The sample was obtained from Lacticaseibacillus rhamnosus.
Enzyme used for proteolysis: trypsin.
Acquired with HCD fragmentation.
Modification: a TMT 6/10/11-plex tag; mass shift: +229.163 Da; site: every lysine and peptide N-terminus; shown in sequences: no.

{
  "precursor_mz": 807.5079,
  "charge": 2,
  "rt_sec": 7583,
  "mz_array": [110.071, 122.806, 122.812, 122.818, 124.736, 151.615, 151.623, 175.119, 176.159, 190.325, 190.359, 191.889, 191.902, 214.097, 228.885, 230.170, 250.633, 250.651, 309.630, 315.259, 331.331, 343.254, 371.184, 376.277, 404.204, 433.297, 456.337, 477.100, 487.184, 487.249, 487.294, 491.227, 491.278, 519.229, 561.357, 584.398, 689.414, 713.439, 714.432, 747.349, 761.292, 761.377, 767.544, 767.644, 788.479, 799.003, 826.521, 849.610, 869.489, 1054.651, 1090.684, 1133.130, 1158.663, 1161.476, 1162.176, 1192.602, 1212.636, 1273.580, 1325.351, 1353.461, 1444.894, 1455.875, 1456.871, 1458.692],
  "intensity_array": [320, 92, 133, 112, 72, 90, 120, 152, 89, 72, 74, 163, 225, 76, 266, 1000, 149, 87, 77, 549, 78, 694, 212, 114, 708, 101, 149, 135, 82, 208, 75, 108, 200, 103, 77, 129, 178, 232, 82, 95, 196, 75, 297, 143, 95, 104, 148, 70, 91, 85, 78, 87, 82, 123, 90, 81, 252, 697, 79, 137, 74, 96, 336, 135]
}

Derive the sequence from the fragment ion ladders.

Precursor: m/z 807.5079; charge: 2+; neutral mass: 1613.001 Da.

From a start of water plus a proton (19.018), the y ions read from the C-terminal end:
y1 376.277: +357.259 = K(+229.16)
y2 433.297: +57.020 = G
y3 561.357: +128.060 = Q
y4 689.414: +128.057 = Q
y5 788.479: +99.065 = V
y ion 1158.663: +370.184 = an open gap
Taking the last y ion from MH+ leaves 455.35 = maybe L/I + L/I, after taking off the terminal +229.16

For the b series, read from the N-terminus and start from a proton (1.007):
b1 343.254: +342.247 = L/I with the terminal +229.16
b2 456.337: +113.083 = L/I
b3 584.398: +128.061 = Q
b4 713.439: +129.041 = E
b5 826.521: +113.082 = L/I

So the match is LLQEIVQQGK, and its mass works out to 1612.992 Da. The masses do not tell L from I, so that choice is not read from the ladders.

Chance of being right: 99%
Peak labels: whole tag = 230.170 | a1 = 315.259 | b1 = 343.254 | y1 = 376.277 | y2 = 433.297 | b2 = 456.337 | y3 = 561.357 | b3 = 584.398 | y4 = 689.414 | b4 = 713.439 | y5 = 788.479 | b5 = 826.521 | y8 = 1158.663